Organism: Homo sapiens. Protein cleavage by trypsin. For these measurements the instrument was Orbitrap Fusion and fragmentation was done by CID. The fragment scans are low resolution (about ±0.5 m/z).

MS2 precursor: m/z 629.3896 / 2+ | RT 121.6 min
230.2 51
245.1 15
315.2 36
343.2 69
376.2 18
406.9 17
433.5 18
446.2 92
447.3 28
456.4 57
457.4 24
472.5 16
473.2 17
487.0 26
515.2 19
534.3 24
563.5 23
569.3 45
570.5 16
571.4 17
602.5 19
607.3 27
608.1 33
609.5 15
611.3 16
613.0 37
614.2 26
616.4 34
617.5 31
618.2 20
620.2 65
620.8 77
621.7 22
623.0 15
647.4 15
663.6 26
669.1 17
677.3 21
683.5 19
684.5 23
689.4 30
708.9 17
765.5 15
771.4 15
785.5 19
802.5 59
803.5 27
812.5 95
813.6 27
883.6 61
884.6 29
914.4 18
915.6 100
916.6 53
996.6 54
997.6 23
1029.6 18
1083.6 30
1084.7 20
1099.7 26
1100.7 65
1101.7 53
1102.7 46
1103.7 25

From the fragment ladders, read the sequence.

Precursor (2+) at m/z 629.3896: neutral mass 1256.765 Da.

y-ion series, C-terminus onward, starting at 19.018 (water plus a proton):
y(n) 446.2: +427.2 = residues left unassigned
y(n) 689.4: +243.2 = perhaps D + Q, or E + N, or G + W, or R + S (order unknown)
y(n) 802.5: +113.1 = L/I
y(n) 915.6: +113.1 = L/I
Last y -> MH+ (whole peptide): 342.2 = L/I with the terminal +229.16

Reading the b ions from the N-terminus, with a proton (1.007) as the start:
b1 343.2: +342.2 = L/I with the terminal +229.16
b2 456.4: +113.2 = L/I
b3 569.3: +112.9 = L/I
b4 683.5: +114.2 = N
b5 812.5: +129.0 = E
b6 883.6: +71.1 = A
b7 996.6: +113.0 = L/I
b8 1083.6: +87.0 = S
(MH+ - H2O) less the final b ion: 156.2 = R

For the matched peptide, (+229.16)-LLLNEAISR, the calculated mass is 1256.766 Da. The ladders do not distinguish L from I.

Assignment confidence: 99%
Labelled peaks:
a1	315.2
b1	343.2
y4	446.2
y4 isotope	447.3
b2	456.4
b2 isotope	457.4
b3	569.3
precursor-H2O 2+	620.2
b4	683.5
y6	689.4
y7	802.5
y7 isotope	803.5
b5	812.5
b5 isotope	813.6
b6	883.6
b6 isotope	884.6
y8	915.6
y8 isotope	916.6
b7	996.6
b7 isotope	997.6
b8	1083.6
b8 isotope	1084.7